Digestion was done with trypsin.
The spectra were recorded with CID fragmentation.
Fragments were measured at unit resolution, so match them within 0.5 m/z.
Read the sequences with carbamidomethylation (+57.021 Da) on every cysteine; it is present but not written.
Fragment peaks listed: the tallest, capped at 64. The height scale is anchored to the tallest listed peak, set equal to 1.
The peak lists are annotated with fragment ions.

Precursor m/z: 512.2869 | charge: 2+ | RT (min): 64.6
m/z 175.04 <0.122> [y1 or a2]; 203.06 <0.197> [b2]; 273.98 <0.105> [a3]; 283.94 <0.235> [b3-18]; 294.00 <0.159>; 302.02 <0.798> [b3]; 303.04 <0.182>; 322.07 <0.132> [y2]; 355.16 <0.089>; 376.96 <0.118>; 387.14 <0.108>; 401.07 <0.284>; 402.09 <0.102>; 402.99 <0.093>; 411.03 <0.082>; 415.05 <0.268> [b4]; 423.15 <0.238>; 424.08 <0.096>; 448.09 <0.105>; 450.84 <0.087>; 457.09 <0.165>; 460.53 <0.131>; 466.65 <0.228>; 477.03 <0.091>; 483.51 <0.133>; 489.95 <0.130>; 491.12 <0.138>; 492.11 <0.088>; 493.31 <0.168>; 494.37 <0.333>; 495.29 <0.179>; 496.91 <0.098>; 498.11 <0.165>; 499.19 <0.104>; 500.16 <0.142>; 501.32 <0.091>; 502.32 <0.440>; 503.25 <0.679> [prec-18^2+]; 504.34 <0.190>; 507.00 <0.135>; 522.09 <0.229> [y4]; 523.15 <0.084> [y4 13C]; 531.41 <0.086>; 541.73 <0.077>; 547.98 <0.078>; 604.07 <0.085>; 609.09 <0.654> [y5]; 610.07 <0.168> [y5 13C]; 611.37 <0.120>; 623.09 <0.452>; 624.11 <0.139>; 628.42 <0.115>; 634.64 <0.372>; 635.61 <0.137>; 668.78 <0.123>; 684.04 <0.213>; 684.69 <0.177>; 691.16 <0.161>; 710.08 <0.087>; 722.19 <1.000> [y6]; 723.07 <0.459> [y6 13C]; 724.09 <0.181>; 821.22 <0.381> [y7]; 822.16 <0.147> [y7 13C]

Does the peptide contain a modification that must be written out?
No modification to report.

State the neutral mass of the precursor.
M = (m/z − 1.00728) × 2 = 1022.559 Da.

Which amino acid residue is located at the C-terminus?
R, arginine.

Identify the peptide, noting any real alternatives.
MAVLSSLFR (prob. 99%)

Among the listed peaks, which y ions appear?
y2, y4, y5, y6 and y7.

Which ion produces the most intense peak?
m/z 722.19 is due to y6, that is, the last 6 residues (LSSLFR), charge 1+.

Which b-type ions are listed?
b2, b3 and b4.

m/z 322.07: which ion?
m/z 322.07: y2, the last 2 residues (FR), charge 1+.